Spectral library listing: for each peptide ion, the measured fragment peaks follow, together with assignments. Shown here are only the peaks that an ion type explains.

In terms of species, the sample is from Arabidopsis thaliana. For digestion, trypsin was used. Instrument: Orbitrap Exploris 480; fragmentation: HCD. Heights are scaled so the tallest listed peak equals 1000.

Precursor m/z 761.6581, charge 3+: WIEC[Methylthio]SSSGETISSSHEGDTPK
129.103:35 "y1-H2O", 147.113:35 "y1", 159.092:349 "W immonium", 187.072:24 "internal GE", 215.140:33 "internal TI"
226.156:35 "y2-H2O", 243.135:40 "internal IE", 244.166:177 "y2", 251.053:27 "internal EC[Methylthio]-CO", 272.177:1000 "a2"
274.104:31 "internal SGE", 279.048:32 "internal EC[Methylthio]", 300.171:167 "b2", 345.214:81 "y3", 348.069:28 "internal EC[Methylthio]S-H2O"
366.080:22 "internal EC[Methylthio]S", 375.152:29 "internal SGET", 429.214:53 "b3", 517.263:80 "y5", 522.734:53 "y10(2+)"
579.275:23 "y11(2+)", 629.801:45 "y12(2+)", 646.306:82 "y6", 722.833:64 "y14(2+)", 766.351:62 "y15(2+)"
783.368:75 "y7", 809.866:84 "y16(2+)", 844.377:25 "y17-H2O(2+)", 853.382:80 "y17(2+)", 870.397:91 "y8"
927.879:71 "y18(2+)", 957.430:158 "y9", 983.398:75 "y19-H2O(2+)", 992.402:104 "y19(2+)", 1026.452:53 "y10-H2O"
1044.462:501 "y10", 1048.945:29 "y20(2+)", 1157.546:148 "y11", 1240.585:28 "y12-H2O", 1258.595:195 "y12"
1387.636:43 "y13", 1444.660:101 "y14", 1531.689:61 "y15", 1618.726:23 "y16"
Posterior probability: 0.99

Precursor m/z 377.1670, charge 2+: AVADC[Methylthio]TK
129.103:221 "y1-H2O", 143.118:1000 "a2", 147.113:257 "y1", 171.113:244 "b2", 248.161:213 "y2"
251.054:54 "internal C[Methylthio]T", 336.069:57 "internal ADC[Methylthio]", 397.160:224 "y3", 512.185:108 "y4", 583.223:725 "y5"
682.293:77 "y6"
Posterior probability: 0.99

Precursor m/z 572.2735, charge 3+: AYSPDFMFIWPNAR
120.081:496 "F immonium", 136.076:353 "Y immonium", 157.098:26 "internal SP-CO", 159.092:747 "W immonium", 175.120:78 "y1"
185.093:47 "internal SP", 207.113:323 "a2", 212.104:59 "internal PN", 213.087:153 "internal PD", 229.130:130 "y4(2+)"
235.108:131 "b2", 246.157:44 "y2", 251.122:23 "internal FM-CO", 272.178:27 "internal IW-CO", 279.118:31 "internal FM"
282.109:28 "internal SPD-H2O", 283.141:32 "internal PNA", 300.120:66 "internal SPD", 300.170:44 "internal IW", 313.657:69 "y5-NH3(2+)"
322.141:51 "b3", 322.169:23 "y5(2+)", 343.174:48 "y3-NH3", 360.156:205 "internal PDF", 360.201:65 "y3"
419.194:36 "b4", 440.225:104 "y4-NH3", 447.187:42 "internal SPDF", 457.253:1000 "y4", 491.198:58 "internal PDFM"
626.305:35 "y5-NH3", 638.266:69 "internal PDFMF", 643.333:580 "y5", 663.283:33 "b6-H2O", 681.293:46 "b6"
751.352:21 "internal PDFMFI", 756.417:309 "y6", 794.322:65 "b7-H2O", 812.329:45 "b7", 903.485:208 "y7"
941.384:30 "b8-H2O", 1034.526:78 "y8", 1181.589:49 "y9"
Posterior probability: 0.99

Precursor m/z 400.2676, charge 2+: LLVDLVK
129.103:103 "y1-H2O", 130.087:86 "y1-NH3", 147.113:263 "y1", 185.166:82 "internal LV-CO", 199.181:971 "a2"
201.124:32 "internal DL-CO", 213.160:62 "internal LV", 215.103:81 "internal VD", 227.176:224 "b2", 229.119:71 "internal DL"
246.182:276 "y2", 328.188:688 "internal LVD", 359.267:182 "y3", 413.278:61 "a4", 427.256:101 "internal VDLV"
441.272:172 "b4", 474.294:204 "y4", 555.349:19 "y5-H2O", 573.362:1000 "y5", 686.447:525 "y6"
Posterior probability: 0.98